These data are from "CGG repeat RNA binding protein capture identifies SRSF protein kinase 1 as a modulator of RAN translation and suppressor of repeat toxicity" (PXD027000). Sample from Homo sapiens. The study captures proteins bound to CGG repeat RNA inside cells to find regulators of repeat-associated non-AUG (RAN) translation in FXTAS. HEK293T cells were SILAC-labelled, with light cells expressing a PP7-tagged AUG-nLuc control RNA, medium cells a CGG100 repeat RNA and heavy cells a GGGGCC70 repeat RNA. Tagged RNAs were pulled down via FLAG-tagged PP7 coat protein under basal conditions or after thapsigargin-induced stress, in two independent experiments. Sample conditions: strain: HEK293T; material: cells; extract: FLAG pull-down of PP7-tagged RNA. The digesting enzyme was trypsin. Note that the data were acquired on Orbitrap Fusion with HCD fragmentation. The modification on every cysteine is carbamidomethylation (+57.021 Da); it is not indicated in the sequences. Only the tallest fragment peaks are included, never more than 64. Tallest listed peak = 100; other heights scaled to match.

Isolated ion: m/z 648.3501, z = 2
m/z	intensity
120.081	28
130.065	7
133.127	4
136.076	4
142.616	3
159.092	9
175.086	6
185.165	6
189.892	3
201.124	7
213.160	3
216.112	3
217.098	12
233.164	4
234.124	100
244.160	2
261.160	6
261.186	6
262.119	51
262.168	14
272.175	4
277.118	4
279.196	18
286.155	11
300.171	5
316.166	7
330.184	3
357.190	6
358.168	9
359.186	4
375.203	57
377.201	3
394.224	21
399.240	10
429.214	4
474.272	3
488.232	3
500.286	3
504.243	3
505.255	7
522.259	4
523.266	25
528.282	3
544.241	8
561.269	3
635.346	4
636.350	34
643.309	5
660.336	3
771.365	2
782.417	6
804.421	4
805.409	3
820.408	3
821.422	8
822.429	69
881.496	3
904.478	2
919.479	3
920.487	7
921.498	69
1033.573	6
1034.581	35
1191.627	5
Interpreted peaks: 120.081 imm(F) | 133.127 y(1)-H2O | 159.092 imm(W) | 185.165 internal IV-CO | 213.160 internal IV | 233.164 internal FI-CO | 234.124 a(2) | 261.160 internal FI | 261.186 y(2)-H2O | 262.119 b(2) | 262.168 y(2)-NH3 | 272.175 internal WL-CO | 279.196 y(2) | 286.155 internal VW | 300.171 internal WL | 357.190 b(3)-H2O | 375.203 b(3) | 377.201 y(3)-NH3 | 394.224 y(3) | 399.240 internal IVW | 429.214 internal WLE | 474.272 b(4) | 505.255 y(4)-H2O | 523.266 y(4) | 528.282 internal VWLE | 544.241 internal WLED | 636.350 y(5) | 804.421 y(6)-H2O | 805.409 y(6)-NH3 | 822.429 y(6) | 904.478 y(7)-NH3 | 921.498 y(7) | 1034.581 y(8)
Call: NFIVWLEDQK[Label:2H(4)]
Assignment confidence: near certain
Mods: a SILAC label on K10 | Mass error: -0.2 ppm | Bond coverage: 7 of 9 | Source protein: RNA transcription, translation and transport factor protein (RTRAF, Q9Y224)